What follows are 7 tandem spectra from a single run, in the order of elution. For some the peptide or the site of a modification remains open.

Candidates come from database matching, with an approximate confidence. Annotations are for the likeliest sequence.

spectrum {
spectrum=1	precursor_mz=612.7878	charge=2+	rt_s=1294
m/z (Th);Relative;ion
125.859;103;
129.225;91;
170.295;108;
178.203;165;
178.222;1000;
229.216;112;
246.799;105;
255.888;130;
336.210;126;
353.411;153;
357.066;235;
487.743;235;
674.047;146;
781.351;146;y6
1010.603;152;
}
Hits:
* K[GG]NSYMNPEK [possible, 60%]

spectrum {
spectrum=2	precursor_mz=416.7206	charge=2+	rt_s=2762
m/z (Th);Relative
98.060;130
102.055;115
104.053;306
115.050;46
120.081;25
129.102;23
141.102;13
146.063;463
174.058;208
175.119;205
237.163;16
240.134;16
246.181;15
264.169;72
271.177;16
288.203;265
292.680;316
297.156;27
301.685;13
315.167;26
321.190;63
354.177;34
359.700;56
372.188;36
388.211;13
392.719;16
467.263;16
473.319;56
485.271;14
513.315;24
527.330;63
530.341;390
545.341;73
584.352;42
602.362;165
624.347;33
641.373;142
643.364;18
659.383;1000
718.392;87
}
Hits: unidentified

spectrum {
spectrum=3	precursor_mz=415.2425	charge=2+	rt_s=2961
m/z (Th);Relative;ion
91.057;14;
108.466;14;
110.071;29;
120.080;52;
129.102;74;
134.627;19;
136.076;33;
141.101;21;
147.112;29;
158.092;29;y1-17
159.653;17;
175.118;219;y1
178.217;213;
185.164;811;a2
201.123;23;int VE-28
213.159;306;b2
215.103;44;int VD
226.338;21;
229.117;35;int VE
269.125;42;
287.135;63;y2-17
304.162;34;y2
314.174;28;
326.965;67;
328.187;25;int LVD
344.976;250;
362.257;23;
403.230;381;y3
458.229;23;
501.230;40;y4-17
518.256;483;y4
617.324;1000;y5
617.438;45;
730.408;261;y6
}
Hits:
* VLVDVER [probable, 95%]
PTMs: none

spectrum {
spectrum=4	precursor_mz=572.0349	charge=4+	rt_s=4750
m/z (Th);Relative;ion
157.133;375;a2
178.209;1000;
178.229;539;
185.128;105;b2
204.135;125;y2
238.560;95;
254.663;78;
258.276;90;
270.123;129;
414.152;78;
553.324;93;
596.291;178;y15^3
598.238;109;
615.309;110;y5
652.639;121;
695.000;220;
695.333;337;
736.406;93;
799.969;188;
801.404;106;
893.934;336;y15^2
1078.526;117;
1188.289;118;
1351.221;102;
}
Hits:
* AIQWGEDGRPFHYLFYTGK [possible, 60%]

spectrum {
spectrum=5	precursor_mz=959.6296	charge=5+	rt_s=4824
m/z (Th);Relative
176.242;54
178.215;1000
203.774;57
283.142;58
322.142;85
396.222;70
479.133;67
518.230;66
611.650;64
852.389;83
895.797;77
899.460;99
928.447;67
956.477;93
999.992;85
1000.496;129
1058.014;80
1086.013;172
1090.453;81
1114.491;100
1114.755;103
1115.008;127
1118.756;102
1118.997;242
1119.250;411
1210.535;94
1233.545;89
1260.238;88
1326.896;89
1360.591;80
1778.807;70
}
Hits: unidentified

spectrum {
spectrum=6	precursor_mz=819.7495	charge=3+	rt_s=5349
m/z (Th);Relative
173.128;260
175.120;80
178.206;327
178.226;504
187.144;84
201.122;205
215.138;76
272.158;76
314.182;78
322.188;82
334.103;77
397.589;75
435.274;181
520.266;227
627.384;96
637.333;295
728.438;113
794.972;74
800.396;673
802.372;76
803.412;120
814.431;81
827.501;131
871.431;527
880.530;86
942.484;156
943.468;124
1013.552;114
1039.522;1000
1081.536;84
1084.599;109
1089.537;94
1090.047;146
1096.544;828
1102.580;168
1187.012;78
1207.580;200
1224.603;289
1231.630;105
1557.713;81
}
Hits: unknown

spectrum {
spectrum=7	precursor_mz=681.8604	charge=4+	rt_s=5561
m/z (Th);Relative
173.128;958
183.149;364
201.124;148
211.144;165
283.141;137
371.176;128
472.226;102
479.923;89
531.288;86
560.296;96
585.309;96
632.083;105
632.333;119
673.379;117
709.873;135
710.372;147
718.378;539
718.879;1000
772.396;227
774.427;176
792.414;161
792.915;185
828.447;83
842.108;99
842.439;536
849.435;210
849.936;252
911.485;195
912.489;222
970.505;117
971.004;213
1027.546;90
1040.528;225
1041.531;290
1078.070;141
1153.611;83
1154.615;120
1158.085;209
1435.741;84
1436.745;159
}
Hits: no confident match

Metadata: Species: Homo sapiens. Conditions of this sample: strain: HEK293T; material: cells; genotype: mysterin RZ finger mutant (H4509A) overexpression; extract: K-ε-GG ubiquitin remnant peptide enrichment. Digestion protease: trypsin. Spectra from Orbitrap Fusion Lumos, fragmentation method HCD.